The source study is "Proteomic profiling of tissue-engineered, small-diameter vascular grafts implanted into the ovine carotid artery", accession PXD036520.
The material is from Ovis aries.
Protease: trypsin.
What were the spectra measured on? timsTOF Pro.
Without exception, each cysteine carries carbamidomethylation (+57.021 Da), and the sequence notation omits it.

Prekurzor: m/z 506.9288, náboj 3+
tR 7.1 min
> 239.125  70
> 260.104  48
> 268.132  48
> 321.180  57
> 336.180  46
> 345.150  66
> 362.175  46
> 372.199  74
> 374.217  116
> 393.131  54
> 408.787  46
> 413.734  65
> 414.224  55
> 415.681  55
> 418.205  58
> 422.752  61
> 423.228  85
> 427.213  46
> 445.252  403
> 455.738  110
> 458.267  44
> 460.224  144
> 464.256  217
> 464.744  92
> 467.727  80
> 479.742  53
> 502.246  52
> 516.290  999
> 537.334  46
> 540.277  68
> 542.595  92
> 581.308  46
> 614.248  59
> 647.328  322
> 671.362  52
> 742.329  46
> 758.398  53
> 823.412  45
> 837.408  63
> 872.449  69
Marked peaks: y7-NH3(2+) (372.20); y3 (374.22); y4 (445.25); b4 (458.27); b9(2+) (502.25); y5 (516.29); y6 (647.33); b7-NH3 (742.33); b8 (872.45)
Assignment: NSKKEGDLMAAQAR (very likely, 90%)
Calculated mass: 1517.7620 Da
Cleavages seen: 5 of 13
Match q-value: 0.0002
Neutral mass: 1517.765 Da
Order not fixed by the main ion series: N1-K4, E5-L8, Q12-R14